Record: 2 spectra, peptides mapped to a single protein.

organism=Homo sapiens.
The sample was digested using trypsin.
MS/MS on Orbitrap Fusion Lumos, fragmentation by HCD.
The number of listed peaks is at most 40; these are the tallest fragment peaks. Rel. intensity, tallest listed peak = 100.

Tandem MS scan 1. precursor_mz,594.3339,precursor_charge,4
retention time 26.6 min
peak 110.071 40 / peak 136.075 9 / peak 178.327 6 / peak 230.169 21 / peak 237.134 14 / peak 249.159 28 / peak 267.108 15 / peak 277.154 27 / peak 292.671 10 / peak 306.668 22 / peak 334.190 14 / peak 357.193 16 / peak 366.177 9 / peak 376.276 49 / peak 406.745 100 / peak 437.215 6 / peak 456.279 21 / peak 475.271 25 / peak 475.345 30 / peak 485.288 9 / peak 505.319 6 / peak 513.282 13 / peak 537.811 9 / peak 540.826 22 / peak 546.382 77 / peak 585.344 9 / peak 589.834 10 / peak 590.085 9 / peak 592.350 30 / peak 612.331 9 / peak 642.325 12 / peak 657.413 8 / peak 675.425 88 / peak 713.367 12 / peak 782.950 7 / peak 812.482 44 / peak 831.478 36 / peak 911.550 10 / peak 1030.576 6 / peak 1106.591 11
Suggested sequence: (tmt)-STGHTPTK(tmt)PSGSSVSEK(tmt) (99%)
Labelled peaks:
| m/z | ion |
|---|---|
| 110.07 | immonium H |
| 230.17 | intact tag |
| 306.67 | b4^2 |
| 357.19 | b5^2 |
| 376.28 | y1 |
| 437.22 | HTPT internal |
| 475.27 | b3 |
| 505.32 | y2 |
| 589.83 | p-18^4 |
| 590.09 | p-18^4+i |
| 592.35 | y3 |
| 612.33 | b4 |
| 657.41 | TPTK(tmt) internal |
| 782.95 | y11^2 |
| 831.48 | y12^2 |
| 1106.59 | y9 |

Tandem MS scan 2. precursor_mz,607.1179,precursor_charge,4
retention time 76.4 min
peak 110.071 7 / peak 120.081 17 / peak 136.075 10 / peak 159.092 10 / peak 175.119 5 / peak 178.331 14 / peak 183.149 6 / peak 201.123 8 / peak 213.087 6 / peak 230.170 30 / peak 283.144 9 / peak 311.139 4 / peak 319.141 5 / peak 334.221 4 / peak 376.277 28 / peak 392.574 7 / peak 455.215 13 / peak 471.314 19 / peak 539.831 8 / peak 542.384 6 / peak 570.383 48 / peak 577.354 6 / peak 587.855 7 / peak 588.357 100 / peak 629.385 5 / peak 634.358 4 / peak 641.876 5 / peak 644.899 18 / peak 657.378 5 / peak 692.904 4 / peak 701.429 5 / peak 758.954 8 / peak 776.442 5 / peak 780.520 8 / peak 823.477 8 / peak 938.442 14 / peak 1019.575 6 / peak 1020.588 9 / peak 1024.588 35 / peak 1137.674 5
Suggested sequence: (tmt)-IQVPIEDILPSK(tmt)EEK(tmt) (99%)
Labelled peaks:
| m/z | ion |
|---|---|
| 230.17 | intact tag |
| 376.28 | y1 |
| 392.57 | y6^3 |
| 455.22 | PIED internal |
| 471.31 | b2 |
| 539.83 | y5^2 |
| 542.38 | a3 |
| 570.38 | b3 |
| 588.36 | y6^2 |
| 634.36 | y3 |
| 644.90 | y7^2 |
| 758.95 | y9^2 |
| 780.52 | b5 |
| 823.48 | y10^2 |
| 1024.59 | b7 |
| 1137.67 | b8 |

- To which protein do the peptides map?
  Nuclear receptor coactivator 7 (NCOA7, Q8NI08).

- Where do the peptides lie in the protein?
  STGHTPTKPSGSSVSEK (354-370), IQVPIEDILPSKEEK (637-651).

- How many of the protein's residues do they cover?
  They cover 32 of 942 residues (3%).